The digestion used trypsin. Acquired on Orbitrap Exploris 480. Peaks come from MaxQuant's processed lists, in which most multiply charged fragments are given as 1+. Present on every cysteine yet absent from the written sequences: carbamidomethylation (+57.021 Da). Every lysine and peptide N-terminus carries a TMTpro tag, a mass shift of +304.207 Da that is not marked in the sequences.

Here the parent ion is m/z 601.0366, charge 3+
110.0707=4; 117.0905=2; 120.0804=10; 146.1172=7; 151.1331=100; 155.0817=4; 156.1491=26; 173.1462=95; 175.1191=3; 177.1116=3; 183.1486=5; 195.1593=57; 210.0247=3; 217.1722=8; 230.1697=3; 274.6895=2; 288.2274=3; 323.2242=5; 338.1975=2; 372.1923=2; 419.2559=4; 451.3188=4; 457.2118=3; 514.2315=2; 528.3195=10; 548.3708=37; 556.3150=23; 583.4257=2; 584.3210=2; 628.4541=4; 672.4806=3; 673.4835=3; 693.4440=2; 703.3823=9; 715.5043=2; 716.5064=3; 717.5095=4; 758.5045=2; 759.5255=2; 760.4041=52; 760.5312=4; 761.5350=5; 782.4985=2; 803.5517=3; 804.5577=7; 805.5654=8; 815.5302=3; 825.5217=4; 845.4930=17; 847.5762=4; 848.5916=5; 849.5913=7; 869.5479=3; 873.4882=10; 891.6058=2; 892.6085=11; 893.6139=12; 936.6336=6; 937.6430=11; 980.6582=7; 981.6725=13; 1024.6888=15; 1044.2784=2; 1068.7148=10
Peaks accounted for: y1 at 451.3188 | y2 at 548.3708 | y2^2 at 274.6895 | y4 at 758.5045 | y5 at 815.5302 | b1 at 419.2559 | b2 at 556.3150 | b3 at 703.3823 | b4 at 760.4041 | b5 at 873.4882 | b4-NH3^2 at 372.1923 | a2 at 528.3195 | a5 at 845.4930 | immonium H at 110.0707 | immonium F at 120.0804
Candidate: NHFGIIGPIPK
P(correct): 0.99
Close rivals: none found
PTMs: only the fixed ones
Formula: C73[13C]14H139N17[15N]4O19
Theoretical neutral mass: 1800.0907 Da
Explained intensity: 27%
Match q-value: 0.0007